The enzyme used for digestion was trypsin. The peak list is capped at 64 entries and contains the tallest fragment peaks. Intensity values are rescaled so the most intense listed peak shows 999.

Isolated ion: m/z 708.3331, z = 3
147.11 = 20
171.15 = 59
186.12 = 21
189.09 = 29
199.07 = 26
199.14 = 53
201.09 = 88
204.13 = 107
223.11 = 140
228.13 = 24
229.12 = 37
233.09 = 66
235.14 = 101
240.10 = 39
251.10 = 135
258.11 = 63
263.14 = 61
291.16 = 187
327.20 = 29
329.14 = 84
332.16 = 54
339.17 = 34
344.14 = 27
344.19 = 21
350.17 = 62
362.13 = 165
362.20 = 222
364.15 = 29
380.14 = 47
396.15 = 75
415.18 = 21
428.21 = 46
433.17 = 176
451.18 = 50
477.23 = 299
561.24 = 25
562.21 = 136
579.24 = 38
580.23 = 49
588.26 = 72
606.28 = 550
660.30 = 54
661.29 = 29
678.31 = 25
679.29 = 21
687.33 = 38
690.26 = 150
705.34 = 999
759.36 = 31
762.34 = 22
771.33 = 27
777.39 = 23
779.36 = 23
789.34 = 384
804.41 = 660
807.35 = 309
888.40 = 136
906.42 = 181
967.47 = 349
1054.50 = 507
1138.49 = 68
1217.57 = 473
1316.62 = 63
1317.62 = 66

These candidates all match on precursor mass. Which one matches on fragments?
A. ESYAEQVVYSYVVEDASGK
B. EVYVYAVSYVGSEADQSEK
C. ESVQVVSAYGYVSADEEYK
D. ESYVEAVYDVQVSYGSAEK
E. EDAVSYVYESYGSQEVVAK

A (ESYAEQVVYSYVVEDASGK).

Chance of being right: 99%
Peak assignments: 147.11 [y1] | 204.13 [y2] | 291.16 [y3] | 362.20 [y4] | 477.23 [y5] | 606.28 [y6] | 705.34 [y7] | 804.41 [y8] | 967.47 [y9] | 1054.50 [y10] | 1217.57 [y11] | 380.14 [b3] | 451.18 [b4] | 580.23 [b5] | 807.35 [b7] | 906.42 [b8] | 186.12 [y2-H2O] | 344.19 [y4-H2O] | 588.26 [y6-H2O] | 687.33 [y7-H2O] | 199.07 [b2-H2O] | 362.13 [b3-H2O] | 433.17 [b4-H2O] | 562.21 [b5-H2O] | 789.34 [b7-H2O] | 888.40 [b8-H2O] | 1138.49 [b10-H2O] | 189.09 [a2] | 779.36 [a7] | 171.15 [internal-VV-CO] | 199.14 [internal-VV] | 201.09 [internal-AE] | 223.11 [internal-SY-CO] | 228.13 [internal-QV] | 229.12 [internal-VE] | 233.09 [internal-SY-H2O] | 235.14 [internal-VY-CO] | 240.10 [internal-EQ-H2O] | 251.10 [internal-SY] | 258.11 [internal-EQ] | 263.14 [internal-VY] | 327.20 [internal-QVV] | 329.14 [internal-AEQ] | 332.16 [internal-VYS-H2O] | 350.17 [internal-VYS] | 364.15 [internal-YAE] | 428.21 [internal-AEQV]